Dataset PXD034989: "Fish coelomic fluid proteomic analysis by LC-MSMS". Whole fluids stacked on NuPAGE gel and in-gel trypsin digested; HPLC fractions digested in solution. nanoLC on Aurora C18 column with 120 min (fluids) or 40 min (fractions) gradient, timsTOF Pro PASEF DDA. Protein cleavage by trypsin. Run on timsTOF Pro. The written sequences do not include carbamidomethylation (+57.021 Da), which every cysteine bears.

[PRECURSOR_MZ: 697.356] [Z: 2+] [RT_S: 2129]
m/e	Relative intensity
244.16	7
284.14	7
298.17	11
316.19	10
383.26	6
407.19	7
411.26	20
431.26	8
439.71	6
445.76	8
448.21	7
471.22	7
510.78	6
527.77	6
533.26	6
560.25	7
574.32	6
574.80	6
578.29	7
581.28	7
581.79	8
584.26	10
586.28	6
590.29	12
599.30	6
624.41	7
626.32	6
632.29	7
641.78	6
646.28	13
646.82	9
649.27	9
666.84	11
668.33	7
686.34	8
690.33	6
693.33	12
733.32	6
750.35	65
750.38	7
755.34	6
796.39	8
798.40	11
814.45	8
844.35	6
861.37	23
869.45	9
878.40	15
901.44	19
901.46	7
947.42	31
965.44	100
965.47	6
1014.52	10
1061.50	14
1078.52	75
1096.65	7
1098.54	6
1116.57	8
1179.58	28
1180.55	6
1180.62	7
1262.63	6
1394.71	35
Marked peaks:
* 298.17 = b3-H2O
* 316.19 = b3
* 411.26 = b4-H2O
* 431.26 = y4
* 439.71 = y8²⁺
* 578.29 = y5
* 581.28 = y11-H2O²⁺
* 581.79 = y11-NH3²⁺
* 590.29 = y11²⁺
* 646.82 = y12²⁺
* 693.33 = y6
* 733.32 = y7-NH3
* 750.35 = y7
* 798.40 = b8-H2O
* 861.37 = y8-NH3
* 878.40 = y8
* 901.44 = y9-CH4SO
* 947.42 = y9-H2O
* 965.44 = y9
* 1014.52 = y10-CH4SO
* 1061.50 = y10-NH3
* 1078.52 = y10
* 1179.58 = y11
Top candidate: TLTLSQGDM[Oxidation]LNGK
Certainty: 0.99
Other candidates: none in contention
Modified residues: oxidation on M9 | Formula: C57H100N16O22S | Monoisotopic mass: 1392.6919 Da | Matched intensity: 61% | Measured neutral mass: 1392.697 Da | Residues the ladder does not order: L10-K13